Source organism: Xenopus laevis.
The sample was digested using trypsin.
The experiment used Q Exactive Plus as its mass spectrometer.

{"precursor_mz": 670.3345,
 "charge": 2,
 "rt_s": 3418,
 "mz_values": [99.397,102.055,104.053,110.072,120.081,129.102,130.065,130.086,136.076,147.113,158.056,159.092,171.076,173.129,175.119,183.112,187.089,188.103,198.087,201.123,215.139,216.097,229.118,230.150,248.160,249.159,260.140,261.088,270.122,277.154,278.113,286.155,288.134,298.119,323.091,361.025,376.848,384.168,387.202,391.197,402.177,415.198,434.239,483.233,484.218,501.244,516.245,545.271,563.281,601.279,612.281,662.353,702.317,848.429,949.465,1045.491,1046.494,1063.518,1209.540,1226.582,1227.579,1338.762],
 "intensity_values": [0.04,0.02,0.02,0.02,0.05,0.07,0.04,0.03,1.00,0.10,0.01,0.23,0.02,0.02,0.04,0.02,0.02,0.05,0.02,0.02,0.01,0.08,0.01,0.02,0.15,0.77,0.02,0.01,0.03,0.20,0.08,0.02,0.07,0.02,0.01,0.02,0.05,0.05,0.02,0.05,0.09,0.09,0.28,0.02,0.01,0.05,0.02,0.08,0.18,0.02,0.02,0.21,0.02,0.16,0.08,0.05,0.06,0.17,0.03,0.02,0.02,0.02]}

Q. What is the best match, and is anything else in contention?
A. LYNTWVEWTK (99%)

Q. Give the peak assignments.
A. {"102.055": "E immonium", "129.102": "y_1-H2O", "130.086": "y_1-NH3", "136.076": "Y immonium", "147.113": "y_1", "159.092": "W immonium", "188.103": "int NT-CO", "198.087": "int NT-H2O", "201.123": "int VE-CO", "216.097": "int NT", "229.118": "int VE", "230.150": "y_2-H2O", "248.160": "y_2", "249.159": "a_2", "260.140": "int TW-CO", "270.122": "int TW-H2O", "277.154": "b_2", "278.113": "int YN", "286.155": "int WV", "288.134": "int TW", "384.168": "int NTW-H2O", "387.202": "int TWV", "391.197": "b_3", "402.177": "int NTW", "415.198": "int WVE", "434.239": "y_3", "501.244": "int NTWV", "516.245": "int TWVE", "545.271": "y_4-H2O", "563.281": "y_4", "601.279": "int WVEW", "662.353": "y_5", "848.429": "y_6", "1046.494": "y_8-NH3", "1063.518": "y_8", "1226.582": "y_9", "1227.579": "y_9 13C"}

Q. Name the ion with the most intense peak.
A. Peak m/z 136.076 -> Y immonium: the immonium ion of tyrosine.

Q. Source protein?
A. Perilipin (plin2.S, A0A8J1LRV4), residues 257 to 266.

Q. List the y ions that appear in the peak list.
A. y1, y2, y3, y4, y5, y6, y8 and y9.